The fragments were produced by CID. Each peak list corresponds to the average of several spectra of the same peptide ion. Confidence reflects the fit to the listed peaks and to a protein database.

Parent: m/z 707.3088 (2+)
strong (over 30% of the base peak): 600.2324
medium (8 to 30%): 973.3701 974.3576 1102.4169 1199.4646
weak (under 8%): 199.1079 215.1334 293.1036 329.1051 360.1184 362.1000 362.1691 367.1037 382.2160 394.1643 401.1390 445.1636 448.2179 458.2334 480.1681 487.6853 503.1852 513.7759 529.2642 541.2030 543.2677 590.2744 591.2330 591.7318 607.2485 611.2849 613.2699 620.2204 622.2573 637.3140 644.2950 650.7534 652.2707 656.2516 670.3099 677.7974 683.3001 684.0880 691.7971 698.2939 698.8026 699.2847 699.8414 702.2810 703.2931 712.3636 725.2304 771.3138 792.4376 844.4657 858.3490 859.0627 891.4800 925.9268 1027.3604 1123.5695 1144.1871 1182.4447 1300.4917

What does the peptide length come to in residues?
Residue count: 11.

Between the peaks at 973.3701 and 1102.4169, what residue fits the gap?
A difference of 129.0468 is observed; it matches glutamate (E), residue mass 129.0426.

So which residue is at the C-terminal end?
R = arginine.

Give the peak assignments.
  448.22 y3+ +SWR
  611.28 y4+ +Y
  771.31 y5+ +C(+57.02)
  858.35 y6+ +S
  973.37 y7+ +D
  1102.42 y8+ +E
  1199.46 y9+ +P
  600.23 y9++
  1300.49 y10+ +T
  650.75 y10++
  215.13 b2+ +IT
  1182.44 y9-NH3+
  591.23 y9-H2O++
  591.73 y9-NH3++
  698.29 precursor-H2O++
  698.80 precursor-NH3++
  199.11 TP internal
  974.36 y7+ isotope

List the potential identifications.
1. ITPEDSC(+57.02)YSWR (confidence 0.99)

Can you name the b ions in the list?
b2.

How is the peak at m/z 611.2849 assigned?
For m/z 611.2849, the assignment is y4+: the last 4 residues (YSWR), charge 1+.

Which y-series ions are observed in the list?
y3, y4, y5, y6, y7, y8, y9 and y10.